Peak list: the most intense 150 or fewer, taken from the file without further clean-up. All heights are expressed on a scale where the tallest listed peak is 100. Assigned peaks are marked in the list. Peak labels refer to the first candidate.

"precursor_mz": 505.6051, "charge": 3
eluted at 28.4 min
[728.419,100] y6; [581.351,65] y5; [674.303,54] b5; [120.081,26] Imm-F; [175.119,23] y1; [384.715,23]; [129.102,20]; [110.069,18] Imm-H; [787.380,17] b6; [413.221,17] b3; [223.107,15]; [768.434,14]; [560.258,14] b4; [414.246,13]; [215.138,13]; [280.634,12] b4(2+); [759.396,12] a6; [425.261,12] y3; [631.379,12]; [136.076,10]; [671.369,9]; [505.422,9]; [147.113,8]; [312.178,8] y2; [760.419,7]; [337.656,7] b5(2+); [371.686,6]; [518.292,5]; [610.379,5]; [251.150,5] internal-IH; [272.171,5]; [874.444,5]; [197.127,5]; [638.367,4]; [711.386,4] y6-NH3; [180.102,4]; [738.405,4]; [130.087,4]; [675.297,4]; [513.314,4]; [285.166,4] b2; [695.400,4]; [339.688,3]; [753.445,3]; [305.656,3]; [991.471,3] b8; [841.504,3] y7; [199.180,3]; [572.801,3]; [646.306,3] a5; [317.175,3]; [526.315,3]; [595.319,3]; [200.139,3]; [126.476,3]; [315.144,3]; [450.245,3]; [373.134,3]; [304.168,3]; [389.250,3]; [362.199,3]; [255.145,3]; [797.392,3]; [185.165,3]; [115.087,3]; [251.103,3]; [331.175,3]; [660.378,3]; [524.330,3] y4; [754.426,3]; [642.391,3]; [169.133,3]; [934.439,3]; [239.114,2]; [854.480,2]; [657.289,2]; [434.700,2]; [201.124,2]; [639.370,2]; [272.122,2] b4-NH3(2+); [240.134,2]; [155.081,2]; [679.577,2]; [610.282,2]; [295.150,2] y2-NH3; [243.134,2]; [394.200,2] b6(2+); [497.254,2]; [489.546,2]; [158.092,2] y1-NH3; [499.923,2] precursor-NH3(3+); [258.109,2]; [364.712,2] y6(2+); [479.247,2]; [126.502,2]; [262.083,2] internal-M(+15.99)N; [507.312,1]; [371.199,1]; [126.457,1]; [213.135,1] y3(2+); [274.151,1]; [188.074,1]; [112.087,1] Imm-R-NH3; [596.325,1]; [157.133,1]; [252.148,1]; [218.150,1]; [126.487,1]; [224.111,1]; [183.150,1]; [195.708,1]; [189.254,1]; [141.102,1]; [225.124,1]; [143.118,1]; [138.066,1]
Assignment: RQQM(+15.99)NIFGVIHR
Conf.: firm
Mods: oxidation on M4
Elemental formula: C65H107N23O17S
Precursor mass error: -0.1 ppm
Share of listed intensity explained: 55%
Bond coverage: 10 of 11
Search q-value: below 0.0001
Precursor neutral mass: 1513.793 Da
Residues the ladder does not order: R1-Q2

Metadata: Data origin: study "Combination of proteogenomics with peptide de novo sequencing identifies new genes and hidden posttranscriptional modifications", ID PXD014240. In terms of species, the sample is from Sordaria macrospora. The sample: strain: R19027 (wild type); genotype: wild type; genome: PRJNA391581; material: mycelium; time: 7 days; medium: BMM liquid medium; method: trypsin digestion, pH 8. Protease used: trypsin.